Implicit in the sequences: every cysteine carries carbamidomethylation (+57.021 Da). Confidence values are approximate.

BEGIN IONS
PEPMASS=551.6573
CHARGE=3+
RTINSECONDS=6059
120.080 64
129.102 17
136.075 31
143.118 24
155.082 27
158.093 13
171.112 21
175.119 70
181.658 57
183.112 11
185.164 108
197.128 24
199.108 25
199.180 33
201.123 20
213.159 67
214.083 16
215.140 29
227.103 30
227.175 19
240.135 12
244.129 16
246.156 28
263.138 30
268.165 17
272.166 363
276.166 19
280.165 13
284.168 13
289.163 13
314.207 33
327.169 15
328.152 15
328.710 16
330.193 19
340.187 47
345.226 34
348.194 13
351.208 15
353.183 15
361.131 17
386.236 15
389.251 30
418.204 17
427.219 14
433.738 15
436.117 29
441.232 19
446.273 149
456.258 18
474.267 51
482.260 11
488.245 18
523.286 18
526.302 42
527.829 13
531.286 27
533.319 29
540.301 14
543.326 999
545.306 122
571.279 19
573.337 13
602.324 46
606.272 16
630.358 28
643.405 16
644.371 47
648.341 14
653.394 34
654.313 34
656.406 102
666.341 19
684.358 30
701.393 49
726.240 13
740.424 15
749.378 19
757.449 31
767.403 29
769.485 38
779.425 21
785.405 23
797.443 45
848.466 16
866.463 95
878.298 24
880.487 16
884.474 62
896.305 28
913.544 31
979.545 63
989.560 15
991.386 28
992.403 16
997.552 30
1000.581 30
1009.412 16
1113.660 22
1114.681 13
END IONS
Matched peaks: 175.119 [y1 +R], 276.166 [y2 +T], 389.251 [y3 +I], 446.273 [y4 +G], 543.326 [y5 +P], 272.166 [y5 2+], 656.406 [y6 +L], 328.710 [y6 2+], 769.485 [y7 +L], 913.544 [y9 +GS], 1000.581 [y10 +S], 1113.660 [y11 +L], 213.159 [b2 +LV], 314.207 [b3 +T], 540.301 [b5 +PE], 653.394 [b6 +L], 740.424 [b7 +S], 797.443 [b8 +G], 884.474 [b9 +S], 997.552 [b10 +L], 158.093 [y1-NH3], 526.302 [y5-NH3], 779.425 [b8-H2O], 866.463 [b9-H2O], 979.545 [b10-H2O], 185.164 [a2], 143.118 [internal GI-CO], 155.082 [internal PG], 171.112 [internal GI], 183.112 [internal VT-H2O], 197.128 [internal IT-H2O], 199.108 [internal TP], 199.180 [internal LL-CO], 201.123 [internal VT], 215.140 [internal IT], 227.103 [internal PE], 227.175 [internal LL], 268.165 [internal LPG], 328.152 [internal TPE], 340.187 [internal PEL], 427.219 [internal VTPE], 441.232 [internal TPEL]
What it could be:
#1 LVTPELSGSLLPGITR (99%)
Modifications: none; Source protein: Branched-chain-amino-acid aminotransferase (ilvE, P9WQ75); Residues: 258-273
Further peaks fit a co-eluting peptide: DSCEAYLLVALENR, 3+, precursor 551.60. Ions: 289.163 [y2], 418.204 [y3], 531.286 [y4], 602.324 [y5], 701.393 [y6], 726.240 [b6]

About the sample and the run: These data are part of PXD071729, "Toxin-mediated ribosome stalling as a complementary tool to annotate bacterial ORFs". Sample organism: Mycobacterium tuberculosis H37Rv. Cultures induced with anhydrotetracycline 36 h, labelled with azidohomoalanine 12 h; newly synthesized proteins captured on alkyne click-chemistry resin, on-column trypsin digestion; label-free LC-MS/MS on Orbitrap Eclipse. Proteins were cut into peptides with trypsin. Tandem mass spectra were obtained on Orbitrap Eclipse.